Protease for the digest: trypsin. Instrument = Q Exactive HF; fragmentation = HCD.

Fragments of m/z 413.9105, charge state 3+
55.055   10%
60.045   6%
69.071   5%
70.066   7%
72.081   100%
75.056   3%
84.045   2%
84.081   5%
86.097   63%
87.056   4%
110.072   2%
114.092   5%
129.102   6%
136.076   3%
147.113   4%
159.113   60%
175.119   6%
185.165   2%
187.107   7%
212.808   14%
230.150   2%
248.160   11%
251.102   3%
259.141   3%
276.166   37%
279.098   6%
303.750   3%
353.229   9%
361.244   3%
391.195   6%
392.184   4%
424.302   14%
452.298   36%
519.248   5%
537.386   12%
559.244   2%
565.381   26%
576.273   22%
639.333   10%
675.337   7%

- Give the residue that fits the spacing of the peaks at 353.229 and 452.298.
  The gap is 99.069, which matches valine (V), residue mass 99.068.

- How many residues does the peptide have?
  11 amino acid residues.

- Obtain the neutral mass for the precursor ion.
  1238.710 Da = 3 × (m/z − 1.00728).

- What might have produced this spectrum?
  * RPVVIVGQDTR 99%

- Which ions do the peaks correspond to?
  70.066 [imm P]; 72.081 [imm V]; 84.045 [imm Q-NH3]; 86.097 [imm L/I]; 175.119 [y1]; 259.141 [y2-NH3]; 276.166 [y2]; 353.229 [b3]; 361.244 [b7 2+]; 391.195 [y3]; 424.302 [a4]; 452.298 [b4]; 519.248 [y4]; 537.386 [a5]; 559.244 [y5-NH3]; 565.381 [b5]; 576.273 [y5]; 675.337 [y6]